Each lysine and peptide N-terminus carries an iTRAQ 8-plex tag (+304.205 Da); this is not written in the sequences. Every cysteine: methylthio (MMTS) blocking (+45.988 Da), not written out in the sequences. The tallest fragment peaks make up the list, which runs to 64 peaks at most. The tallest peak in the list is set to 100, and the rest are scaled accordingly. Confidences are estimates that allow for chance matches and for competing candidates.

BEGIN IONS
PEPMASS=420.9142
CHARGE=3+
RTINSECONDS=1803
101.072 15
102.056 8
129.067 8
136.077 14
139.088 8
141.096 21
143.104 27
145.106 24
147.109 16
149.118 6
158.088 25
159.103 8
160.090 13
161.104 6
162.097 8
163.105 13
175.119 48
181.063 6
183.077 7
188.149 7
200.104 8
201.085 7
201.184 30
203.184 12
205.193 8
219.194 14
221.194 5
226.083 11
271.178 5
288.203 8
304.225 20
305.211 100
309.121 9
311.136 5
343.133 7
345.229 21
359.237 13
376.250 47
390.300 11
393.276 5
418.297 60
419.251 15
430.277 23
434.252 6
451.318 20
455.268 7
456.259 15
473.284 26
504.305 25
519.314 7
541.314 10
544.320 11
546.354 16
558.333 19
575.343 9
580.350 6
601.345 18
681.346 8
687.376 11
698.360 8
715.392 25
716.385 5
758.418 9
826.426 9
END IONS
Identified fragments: 101.072 -> Imm-Q, 175.119 -> y1, 271.178 -> y2-NH3, 288.203 -> y2, 305.211 -> tag ion, 345.229 -> y3, 390.300 -> a1, 418.297 -> b1, 456.259 -> y4-NH3, 473.284 -> y4, 544.320 -> y5, 546.354 -> b2, 601.345 -> y6, 698.360 -> y7-NH3, 715.392 -> y7, 826.426 -> y8-NH3
Assignment: IQNGAQGIR [near certain, 99%]
Modifications: only the fixed ones; Elemental formula: C46[13C]7H93N18[15N]O16; Precursor error: -3.6 ppm; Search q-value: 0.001; Protein match: Heterogeneous nuclear ribonucleoprotein H (HNRNPH1, P31943); Stretches of unproven order: none
Probable co-eluting peptide: AQAEQAALR, 3+, precursor 421.25. Ions: 430.277 -> y4, 558.333 -> y5, 575.343 -> b3, 687.376 -> y6, 758.418 -> y7

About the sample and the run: organism=Homo sapiens. Recorded for this sample: strain: Calu-3; material: cells. Proteolysis: trypsin. MS/MS acquired on TripleTOF 5600.